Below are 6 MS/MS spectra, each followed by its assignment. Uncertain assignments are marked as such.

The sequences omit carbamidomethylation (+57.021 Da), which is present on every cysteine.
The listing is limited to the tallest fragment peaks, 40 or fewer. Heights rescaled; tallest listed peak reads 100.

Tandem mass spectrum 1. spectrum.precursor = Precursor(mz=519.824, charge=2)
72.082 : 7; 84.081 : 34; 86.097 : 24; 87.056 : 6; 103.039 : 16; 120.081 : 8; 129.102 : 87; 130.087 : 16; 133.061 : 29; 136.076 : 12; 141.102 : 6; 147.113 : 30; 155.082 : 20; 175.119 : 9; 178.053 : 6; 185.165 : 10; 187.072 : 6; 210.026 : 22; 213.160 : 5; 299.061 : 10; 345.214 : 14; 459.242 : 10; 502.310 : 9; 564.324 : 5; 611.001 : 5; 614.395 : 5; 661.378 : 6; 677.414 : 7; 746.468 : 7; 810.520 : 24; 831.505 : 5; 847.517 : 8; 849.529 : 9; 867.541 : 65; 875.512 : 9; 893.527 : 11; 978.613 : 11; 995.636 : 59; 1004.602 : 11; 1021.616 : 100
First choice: [Carbamyl]-KGPVRLPTK (confidence 85%)
Mods: carbamylation on the N-terminus
Share of listed intensity explained: 45%
Bond coverage: 5 of 8
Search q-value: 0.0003
Neutral mass: 1037.633 Da
What each peak is: 129.102 y1-H2O; 867.541 y8; 84.081 Imm-K-NH3; 147.113 y1; 86.097 Imm-L/I; 810.520 y7; 130.087 y1-NH3; 345.214 y3; 849.529 y8-H2O; 875.512 b8-NH3; 677.414 b6-NH3; 72.082 Imm-V; 614.395 y5; 564.324 b5-NH3

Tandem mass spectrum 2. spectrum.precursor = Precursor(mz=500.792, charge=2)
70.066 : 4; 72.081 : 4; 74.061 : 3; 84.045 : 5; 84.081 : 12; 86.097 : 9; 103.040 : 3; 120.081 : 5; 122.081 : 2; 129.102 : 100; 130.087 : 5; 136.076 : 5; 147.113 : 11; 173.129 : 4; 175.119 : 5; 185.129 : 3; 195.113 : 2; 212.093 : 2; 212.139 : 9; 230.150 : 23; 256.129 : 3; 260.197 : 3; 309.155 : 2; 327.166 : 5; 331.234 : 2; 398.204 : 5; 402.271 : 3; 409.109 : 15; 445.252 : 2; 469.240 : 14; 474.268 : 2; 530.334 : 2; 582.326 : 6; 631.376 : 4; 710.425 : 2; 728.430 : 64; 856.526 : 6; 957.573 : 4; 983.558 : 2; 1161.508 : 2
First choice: [Carbamyl]-TKPTQAAIK (confidence 90%)
Mods: carbamylation on the N-terminus
Share of listed intensity explained: 74%
Bond coverage: 8 of 8
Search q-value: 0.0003
Neutral mass: 999.569 Da
What each peak is: 129.102 y1-H2O; 728.430 y7; 469.240 internal PTQAA; 84.081 Imm-K-NH3; 147.113 y1; 86.097 Imm-L/I; 582.326 internal PTQAAI; 856.526 y8; 130.087 y1-NH3; 398.204 internal PTQA; 84.045 Imm-Q-NH3; 327.166 b6-NH3^2; 70.066 Imm-P; 631.376 y6; 74.061 Imm-T; 256.129 b2-NH3; 402.271 y4; 260.197 y2; 710.425 y7-H2O; 331.234 y3; 530.334 y5

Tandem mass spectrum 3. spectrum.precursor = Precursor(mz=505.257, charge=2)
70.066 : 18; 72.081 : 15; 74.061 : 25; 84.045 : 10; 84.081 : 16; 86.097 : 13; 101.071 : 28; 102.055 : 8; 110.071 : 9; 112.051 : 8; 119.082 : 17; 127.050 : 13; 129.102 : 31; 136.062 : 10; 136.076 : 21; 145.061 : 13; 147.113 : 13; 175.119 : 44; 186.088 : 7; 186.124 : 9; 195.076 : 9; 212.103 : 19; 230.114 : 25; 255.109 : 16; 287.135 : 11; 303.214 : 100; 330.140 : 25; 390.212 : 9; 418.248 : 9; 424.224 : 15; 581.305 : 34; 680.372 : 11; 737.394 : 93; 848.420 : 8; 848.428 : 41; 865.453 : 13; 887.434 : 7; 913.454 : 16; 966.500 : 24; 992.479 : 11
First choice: [Carbamyl]-TQGVYDKR (confidence 90%)
Mods: carbamylation on the N-terminus
Share of listed intensity explained: 64%
Bond coverage: 6 of 7
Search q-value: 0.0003
Neutral mass: 1008.499 Da
What each peak is: 303.214 y2; 737.394 y6; 175.119 y1; 848.428 y7-NH3; 581.305 y4; 101.071 Imm-Q; 74.061 Imm-T; 330.140 b3; 136.076 Imm-Y; 255.109 b2-H2O; 84.081 Imm-K-NH3; 424.224 y7-H2O^2; 72.081 Imm-V; 865.453 y7; 145.061 b1; 680.372 y5; 84.045 Imm-Q-NH3; 186.088 internal QG

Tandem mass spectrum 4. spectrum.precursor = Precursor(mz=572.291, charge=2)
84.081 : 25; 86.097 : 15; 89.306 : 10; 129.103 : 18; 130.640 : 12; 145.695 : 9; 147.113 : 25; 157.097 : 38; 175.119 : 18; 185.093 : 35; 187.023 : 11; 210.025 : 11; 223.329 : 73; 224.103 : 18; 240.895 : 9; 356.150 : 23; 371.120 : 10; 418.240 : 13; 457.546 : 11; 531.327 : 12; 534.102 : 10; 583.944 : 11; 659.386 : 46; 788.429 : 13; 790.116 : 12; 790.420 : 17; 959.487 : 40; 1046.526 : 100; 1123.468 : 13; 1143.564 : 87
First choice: PSGNEGAIRDK (confidence 99%)
Mods: none
Share of listed intensity explained: 53%
Bond coverage: 7 of 10
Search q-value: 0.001
Neutral mass: 1142.567 Da
What each peak is: 1046.526 y10; 659.386 y6; 959.487 y9; 157.097 a2; 185.093 b2; 147.113 y1; 84.081 Imm-K-NH3; 129.103 y1-H2O; 224.103 b3-H2O; 86.097 Imm-L/I; 418.240 y3; 788.429 y7; 531.327 y4

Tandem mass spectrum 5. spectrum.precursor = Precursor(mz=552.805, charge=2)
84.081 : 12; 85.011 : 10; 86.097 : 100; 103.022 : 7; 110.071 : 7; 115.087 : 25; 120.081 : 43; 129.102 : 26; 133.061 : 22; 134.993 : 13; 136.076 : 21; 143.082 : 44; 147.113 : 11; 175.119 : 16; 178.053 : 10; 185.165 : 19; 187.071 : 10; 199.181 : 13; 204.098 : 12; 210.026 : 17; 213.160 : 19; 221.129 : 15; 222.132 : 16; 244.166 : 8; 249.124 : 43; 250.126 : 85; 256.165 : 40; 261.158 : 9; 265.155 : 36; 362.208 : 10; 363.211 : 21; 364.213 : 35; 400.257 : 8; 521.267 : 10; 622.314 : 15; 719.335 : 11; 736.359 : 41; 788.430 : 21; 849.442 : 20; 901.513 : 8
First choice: [Carbamyl]-VLLNTTSSAR (confidence 90%)
Mods: carbamylation on the N-terminus
Share of listed intensity explained: 36%
Bond coverage: 6 of 9
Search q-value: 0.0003
Neutral mass: 1103.595 Da
What each peak is: 86.097 Imm-L/I; 143.082 b1; 736.359 y7; 256.165 b2; 115.087 a1; 849.442 y8; 175.119 y1; 622.314 y6; 719.335 y7-NH3; 521.267 y5

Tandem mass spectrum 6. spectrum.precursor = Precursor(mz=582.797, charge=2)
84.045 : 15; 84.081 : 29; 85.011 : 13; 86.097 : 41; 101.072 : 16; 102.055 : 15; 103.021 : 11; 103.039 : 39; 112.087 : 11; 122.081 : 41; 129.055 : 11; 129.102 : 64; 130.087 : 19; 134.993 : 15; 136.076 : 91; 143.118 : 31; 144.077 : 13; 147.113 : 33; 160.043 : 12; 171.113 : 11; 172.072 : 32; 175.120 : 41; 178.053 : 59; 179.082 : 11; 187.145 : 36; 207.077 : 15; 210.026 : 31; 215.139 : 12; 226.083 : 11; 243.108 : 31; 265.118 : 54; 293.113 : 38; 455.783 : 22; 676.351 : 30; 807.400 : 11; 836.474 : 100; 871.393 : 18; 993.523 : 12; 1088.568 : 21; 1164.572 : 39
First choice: [Carbamyl]-QAATSVSATASK (confidence 35%)
Neutral mass: 1163.579 Da
What each peak is: 129.102 y1-H2O; 147.113 y1; 172.072 b1; 243.108 b2; 84.081 Imm-K-NH3; 130.087 y1-NH3; 101.072 Imm-Q; 84.045 Imm-Q-NH3; 144.077 a1; 993.523 y11; 226.083 b2-NH3

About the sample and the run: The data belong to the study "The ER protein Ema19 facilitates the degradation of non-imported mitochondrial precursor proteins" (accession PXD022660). Species in the dataset: Chlamydomonas reinhardtii and Saccharomyces cerevisiae. The study asks how the ER membrane protein Ema19 affects the fate of mitochondrial precursor proteins that fail to be imported in yeast. The peptides come from proteins digested with trypsin. Run on Q Exactive HF. Peaks come from MaxQuant's processed lists, in which most multiply charged fragments are given as 1+.